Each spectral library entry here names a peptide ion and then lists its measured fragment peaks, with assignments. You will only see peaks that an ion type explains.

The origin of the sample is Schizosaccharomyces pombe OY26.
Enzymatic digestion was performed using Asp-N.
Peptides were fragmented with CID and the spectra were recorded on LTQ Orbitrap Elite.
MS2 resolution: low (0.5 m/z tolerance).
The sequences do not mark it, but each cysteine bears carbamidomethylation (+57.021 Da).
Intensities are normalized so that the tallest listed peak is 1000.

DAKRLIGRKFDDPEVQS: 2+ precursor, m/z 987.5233
454.26 (32) b4-NH3; 559.28 (164) y5; 560.32 (26) y5 isotope; 651.08 (526) b11(2+); 708.59 (1000) b12(2+)
830.73 (34) y14(2+); 930.23 (161) y16(2+); 1185.76 (28) b10; 1282.76 (43) b11-H2O; 1283.74 (55) b11-NH3
1284.69 (32) b11-NH3 isotope; 1300.81 (142) b11; 1301.84 (77) b11 isotope; 1397.84 (82) b12-H2O; 1398.83 (117) b12-NH3
1399.98 (35) b12-NH3 isotope; 1415.81 (224) b12; 1416.81 (126) b12 isotope
Est. probability: 99%

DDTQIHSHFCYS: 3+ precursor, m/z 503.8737
231.15 (136) b2; 429.11 (61) y3; 467.94 (65) b8(2+); 576.28 (66) y4; 589.90 (63) y9(2+)
612.43 (310) b10-H2O(2+); 621.37 (434) b10(2+); 631.48 (203) y10-H2O(2+); 640.45 (815) y10(2+); 693.90 (391) b11-H2O(2+)
702.92 (1000) b11(2+)
Est. probability: 99%